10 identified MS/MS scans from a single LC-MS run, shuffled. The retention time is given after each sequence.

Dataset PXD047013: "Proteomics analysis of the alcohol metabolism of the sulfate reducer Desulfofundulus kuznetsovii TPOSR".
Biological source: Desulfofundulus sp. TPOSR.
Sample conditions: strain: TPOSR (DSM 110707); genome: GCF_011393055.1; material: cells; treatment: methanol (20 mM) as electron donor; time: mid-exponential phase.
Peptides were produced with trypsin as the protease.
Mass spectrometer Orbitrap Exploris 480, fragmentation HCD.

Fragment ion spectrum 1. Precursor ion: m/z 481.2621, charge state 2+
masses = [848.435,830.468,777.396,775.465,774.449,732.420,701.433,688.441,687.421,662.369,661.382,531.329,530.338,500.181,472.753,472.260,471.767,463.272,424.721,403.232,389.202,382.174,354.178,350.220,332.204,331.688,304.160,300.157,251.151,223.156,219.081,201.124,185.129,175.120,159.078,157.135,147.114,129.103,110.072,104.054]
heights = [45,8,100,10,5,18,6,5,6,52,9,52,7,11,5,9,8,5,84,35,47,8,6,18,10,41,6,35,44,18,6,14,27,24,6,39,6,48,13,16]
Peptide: LADMKVER - confident, 99%
Interpreted peaks: imm M = 104.05; a2 = 157.14; y1 = 175.12; b2 = 185.13; b3 = 300.16; y2 = 304.16; y5²⁺ = 331.69; y6²⁺ = 389.20; y3 = 403.23; y7²⁺ = 424.72; prec-H2O²⁺ = 472.26; prec-NH3²⁺ = 472.75; y4 = 531.33; y5 = 662.37; y6 = 777.40; y7 = 848.44
Recorded at 11.3 min

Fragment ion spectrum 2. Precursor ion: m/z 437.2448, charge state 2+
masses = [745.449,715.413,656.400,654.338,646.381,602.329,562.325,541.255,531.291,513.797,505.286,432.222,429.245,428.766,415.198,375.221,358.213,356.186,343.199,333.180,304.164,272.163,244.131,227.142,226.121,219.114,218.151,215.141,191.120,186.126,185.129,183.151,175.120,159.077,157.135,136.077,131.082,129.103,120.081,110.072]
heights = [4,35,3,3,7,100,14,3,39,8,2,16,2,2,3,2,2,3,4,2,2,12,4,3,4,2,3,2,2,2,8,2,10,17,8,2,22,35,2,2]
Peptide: SAIAVQER - confident, 99%
Interpreted peaks: a2 = 131.08; internal AI-CO = 157.14; b2 = 159.08; y1 = 175.12; internal AI = 185.13; b3 = 272.16; y2 = 304.16; b4 = 343.20; y6²⁺ = 358.21; y3-NH3 = 415.20; y3 = 432.22; y4 = 531.29; y5 = 602.33; y6 = 715.41
Recorded at 10.5 min

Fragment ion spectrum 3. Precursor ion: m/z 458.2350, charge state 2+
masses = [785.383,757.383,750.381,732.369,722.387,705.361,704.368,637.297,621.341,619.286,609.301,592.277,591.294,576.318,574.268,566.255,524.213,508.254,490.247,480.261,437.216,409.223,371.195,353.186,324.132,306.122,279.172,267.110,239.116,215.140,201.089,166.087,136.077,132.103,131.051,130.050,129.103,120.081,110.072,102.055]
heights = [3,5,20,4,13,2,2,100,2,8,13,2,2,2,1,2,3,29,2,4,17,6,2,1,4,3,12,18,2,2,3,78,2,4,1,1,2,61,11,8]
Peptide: AEEHGIIF - probable, 95%
Interpreted peaks: imm E = 102.06; imm H = 110.07; imm F = 120.08; y1 = 166.09; b2 = 201.09; internal EH-CO = 239.12; internal EH = 267.11; y2 = 279.17; internal EHG-H2O = 306.12; internal EHG = 324.13; internal EHGI = 437.22; b5 = 524.21; a6 = 609.30; b6-H2O = 619.29; b6 = 637.30; a7 = 722.39; b7-H2O = 732.37; b7 = 750.38
Recorded at 33.6 min

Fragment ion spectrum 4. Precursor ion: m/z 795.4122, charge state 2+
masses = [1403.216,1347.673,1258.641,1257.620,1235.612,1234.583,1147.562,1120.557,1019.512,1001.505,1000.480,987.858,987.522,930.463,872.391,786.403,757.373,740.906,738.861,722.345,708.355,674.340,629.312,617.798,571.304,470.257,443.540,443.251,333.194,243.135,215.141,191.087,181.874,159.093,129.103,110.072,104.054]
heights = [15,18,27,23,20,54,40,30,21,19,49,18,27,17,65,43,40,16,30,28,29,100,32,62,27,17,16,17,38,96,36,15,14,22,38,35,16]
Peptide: LELSFKDGETHWK - probable, 90%
Interpreted peaks: imm H = 110.07; y1-H2O = 129.10; imm W = 159.09; a2 = 215.14; b2 = 243.14; y2 = 333.19; b4 = 443.25; y3 = 470.26; y4 = 571.30; y10²⁺ = 617.80; b11²⁺ = 629.31; y11²⁺ = 674.34; b12²⁺ = 722.35; y12²⁺ = 738.86; y6 = 757.37; prec-H2O²⁺ = 786.40; y7 = 872.39; y8 = 1000.48; b9-H2O = 1001.51; b9 = 1019.51; b10 = 1120.56; y9 = 1147.56; y10 = 1234.58; b11 = 1257.62; y11 = 1347.67
Recorded at 45.0 min

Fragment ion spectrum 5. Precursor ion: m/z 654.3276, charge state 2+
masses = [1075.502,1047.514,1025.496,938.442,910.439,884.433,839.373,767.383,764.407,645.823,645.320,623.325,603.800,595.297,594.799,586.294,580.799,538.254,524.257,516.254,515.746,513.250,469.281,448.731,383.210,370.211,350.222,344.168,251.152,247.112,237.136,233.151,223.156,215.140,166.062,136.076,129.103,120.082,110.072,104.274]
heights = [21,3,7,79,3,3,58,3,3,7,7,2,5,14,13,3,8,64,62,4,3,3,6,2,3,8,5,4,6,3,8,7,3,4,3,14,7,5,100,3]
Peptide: AGYFREDVHLT - confident, 99%
Interpreted peaks: imm H = 110.07; imm F = 120.08; imm Y = 136.08; y2-H2O = 215.14; internal HL-CO = 223.16; y2 = 233.15; internal VH = 237.14; internal HL = 251.15; internal VHL = 350.22; y3 = 370.21; y4 = 469.28; b9²⁺ = 538.25; b10²⁺ = 594.80; b5 = 595.30; prec-H2O²⁺ = 645.32; prec-H2O²⁺ M+1 = 645.82; b7 = 839.37; b8 = 938.44; b9 = 1075.50
Recorded at 22.7 min

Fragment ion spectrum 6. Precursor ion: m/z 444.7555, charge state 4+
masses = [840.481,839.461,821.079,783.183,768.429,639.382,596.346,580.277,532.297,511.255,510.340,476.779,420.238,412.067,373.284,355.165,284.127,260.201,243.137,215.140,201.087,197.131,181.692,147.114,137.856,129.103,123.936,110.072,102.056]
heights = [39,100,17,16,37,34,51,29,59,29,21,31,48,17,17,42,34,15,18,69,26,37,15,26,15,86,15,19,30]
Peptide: LKPADAVEIAEEHLLK - confident, 99%
Interpreted peaks: imm E = 102.06; imm H = 110.07; y1-H2O = 129.10; y1 = 147.11; b4-NH3²⁺ = 197.13; internal AE = 201.09; internal EI-CO = 215.14; internal EI = 243.14; y2 = 260.20; internal PAD = 284.13; internal PADA = 355.17; y3 = 373.28; y7²⁺ = 420.24; y8²⁺ = 476.78; y4 = 510.34; y9-H2O²⁺ = 532.30; b6 = 596.35; y5 = 639.38; y6 = 768.43; y7 = 839.46
Recorded at 34.7 min

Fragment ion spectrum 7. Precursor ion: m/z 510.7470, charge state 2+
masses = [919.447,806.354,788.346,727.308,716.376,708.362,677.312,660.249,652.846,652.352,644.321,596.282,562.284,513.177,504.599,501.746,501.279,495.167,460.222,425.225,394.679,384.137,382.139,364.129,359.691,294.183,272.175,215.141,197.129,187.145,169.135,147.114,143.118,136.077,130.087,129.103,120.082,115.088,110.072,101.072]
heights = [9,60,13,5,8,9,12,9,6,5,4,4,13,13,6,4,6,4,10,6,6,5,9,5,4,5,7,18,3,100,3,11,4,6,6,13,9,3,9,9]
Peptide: TLEDHMFK - confident, 99%
Interpreted peaks: imm H = 110.07; imm F = 120.08; y1-H2O = 129.10; y1-NH3 = 130.09; y1 = 147.11; a2 = 187.15; b2-H2O = 197.13; b2 = 215.14; y2 = 294.18; internal EDH-H2O = 364.13; internal EDH = 382.14; internal DHM = 384.14; y6-H2O²⁺ = 394.68; y3 = 425.23; y7²⁺ = 460.22; prec-H2O²⁺ = 501.75; internal EDHM = 513.18; y4 = 562.28; y5 = 677.31; b6 = 727.31; y6-H2O = 788.35; y6 = 806.35; y7 = 919.45
Recorded at 18.1 min

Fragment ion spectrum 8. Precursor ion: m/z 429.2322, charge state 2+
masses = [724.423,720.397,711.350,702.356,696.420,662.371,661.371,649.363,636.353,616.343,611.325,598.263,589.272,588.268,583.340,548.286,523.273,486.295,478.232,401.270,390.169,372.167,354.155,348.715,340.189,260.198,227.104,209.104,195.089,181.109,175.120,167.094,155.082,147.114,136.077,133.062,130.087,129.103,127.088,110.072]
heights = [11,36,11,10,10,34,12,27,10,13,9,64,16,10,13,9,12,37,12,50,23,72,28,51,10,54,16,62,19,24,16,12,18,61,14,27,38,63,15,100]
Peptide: HAYPELK - confident, 98%
Interpreted peaks: imm H = 110.07; y1-H2O = 129.10; y1-NH3 = 130.09; imm Y = 136.08; y1 = 147.11; a2 = 181.11; b2 = 209.10; internal PE = 227.10; y2 = 260.20; internal PEL = 340.19; b3-H2O = 354.16; b3 = 372.17; internal YPE = 390.17; y4 = 486.30; b5 = 598.26; y5 = 649.36; b6 = 711.35; y6 = 720.40
Recorded at 11.5 min

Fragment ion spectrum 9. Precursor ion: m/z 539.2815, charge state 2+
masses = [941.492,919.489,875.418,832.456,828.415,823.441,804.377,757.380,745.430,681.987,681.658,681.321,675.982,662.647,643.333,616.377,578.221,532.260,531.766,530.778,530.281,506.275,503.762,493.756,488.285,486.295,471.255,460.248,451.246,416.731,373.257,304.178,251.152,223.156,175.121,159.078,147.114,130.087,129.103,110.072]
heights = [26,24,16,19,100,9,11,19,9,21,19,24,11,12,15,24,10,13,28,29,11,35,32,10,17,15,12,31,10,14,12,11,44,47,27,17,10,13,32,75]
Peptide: ASSSEKDVVR - confident, 99%
Interpreted peaks: b2 = 159.08; y1 = 175.12; y3 = 373.26; y7²⁺ = 416.73; y8-H2O²⁺ = 451.25; y8²⁺ = 460.25; y4-NH3 = 471.26; y4 = 488.29; y9²⁺ = 503.76; prec-H2O²⁺ = 530.28; y5 = 616.38; y6 = 745.43; b8 = 804.38; y7 = 832.46; y8 = 919.49
Recorded at 6.8 min

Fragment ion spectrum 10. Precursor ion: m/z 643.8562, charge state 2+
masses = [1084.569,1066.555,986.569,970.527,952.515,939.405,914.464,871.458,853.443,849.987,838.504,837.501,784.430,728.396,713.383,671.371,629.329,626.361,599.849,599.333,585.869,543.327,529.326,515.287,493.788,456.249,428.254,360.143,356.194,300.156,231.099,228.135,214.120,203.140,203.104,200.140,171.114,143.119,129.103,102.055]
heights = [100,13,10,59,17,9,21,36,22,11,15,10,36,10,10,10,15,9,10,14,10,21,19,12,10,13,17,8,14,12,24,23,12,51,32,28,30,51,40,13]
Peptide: GLEGVKEASVNLA - confident, 99%
Interpreted peaks: imm E = 102.06; a2 = 143.12; b2 = 171.11; internal NL-CO = 200.14; y2 = 203.14; internal VN = 214.12; internal NL = 228.14; b3 = 300.16; a5 = 428.25; b5 = 456.25; b12²⁺ = 599.33; b7 = 713.38; b8 = 784.43; b9-H2O = 853.44; b9 = 871.46; b10-H2O = 952.52; b10 = 970.53; b11-H2O = 1066.56; b11 = 1084.57
Recorded at 24.3 min